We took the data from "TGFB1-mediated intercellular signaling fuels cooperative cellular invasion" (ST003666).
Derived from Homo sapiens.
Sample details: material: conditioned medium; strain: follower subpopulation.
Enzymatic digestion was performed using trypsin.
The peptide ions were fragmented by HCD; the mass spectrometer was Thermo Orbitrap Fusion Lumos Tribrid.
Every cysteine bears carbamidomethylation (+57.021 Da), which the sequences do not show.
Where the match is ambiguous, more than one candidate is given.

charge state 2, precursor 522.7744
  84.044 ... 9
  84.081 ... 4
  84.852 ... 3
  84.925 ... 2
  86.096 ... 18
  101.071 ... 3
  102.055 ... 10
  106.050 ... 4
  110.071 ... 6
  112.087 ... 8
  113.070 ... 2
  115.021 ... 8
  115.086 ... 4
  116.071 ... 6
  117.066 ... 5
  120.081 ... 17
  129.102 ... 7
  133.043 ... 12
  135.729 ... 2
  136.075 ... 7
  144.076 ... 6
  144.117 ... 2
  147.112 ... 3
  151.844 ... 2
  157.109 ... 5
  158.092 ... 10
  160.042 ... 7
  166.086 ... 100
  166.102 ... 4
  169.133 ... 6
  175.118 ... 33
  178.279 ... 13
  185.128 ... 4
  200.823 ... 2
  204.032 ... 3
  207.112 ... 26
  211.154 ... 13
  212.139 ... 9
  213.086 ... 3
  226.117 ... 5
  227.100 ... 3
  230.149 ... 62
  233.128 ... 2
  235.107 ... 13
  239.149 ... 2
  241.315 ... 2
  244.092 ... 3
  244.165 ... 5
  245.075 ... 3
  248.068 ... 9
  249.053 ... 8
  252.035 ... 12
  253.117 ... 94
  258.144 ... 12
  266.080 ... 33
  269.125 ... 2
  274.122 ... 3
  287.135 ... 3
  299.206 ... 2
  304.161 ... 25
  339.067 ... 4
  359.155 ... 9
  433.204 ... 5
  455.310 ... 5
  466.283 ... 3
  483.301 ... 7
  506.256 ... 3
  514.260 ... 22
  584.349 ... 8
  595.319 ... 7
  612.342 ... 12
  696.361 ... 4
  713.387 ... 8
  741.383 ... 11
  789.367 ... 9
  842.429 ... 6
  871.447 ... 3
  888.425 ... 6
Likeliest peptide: RVGGLEEER
Confidence: firm, 99%
Precursor error: -1.6 ppm
Bonds covered: 6 of 8
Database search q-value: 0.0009
Protein match: Amyloid beta precursor like protein 2 (APLP2, Q06481)
Species: Homo sapiens
Termini: one end was not made by the enzyme
Peaks accounted for: 175.118 -> y1 | 304.161 -> y2 | 433.204 -> y3 | 789.367 -> y7 | 888.425 -> y8 | 483.301 -> b5 | 612.342 -> b6 | 741.383 -> b7 | 157.109 -> y1-H2O | 158.092 -> y1-NH3 | 287.135 -> y2-NH3 | 239.149 -> b2-NH3 | 466.283 -> b5-NH3 | 595.319 -> b6-NH3 | 584.349 -> a6 | 713.387 -> a7 | 514.260 -> prec-NH3++ | 84.044 -> E-H2O immonium | 86.096 -> L/I immonium | 102.055 -> E immonium | 112.087 -> R-NH3 immonium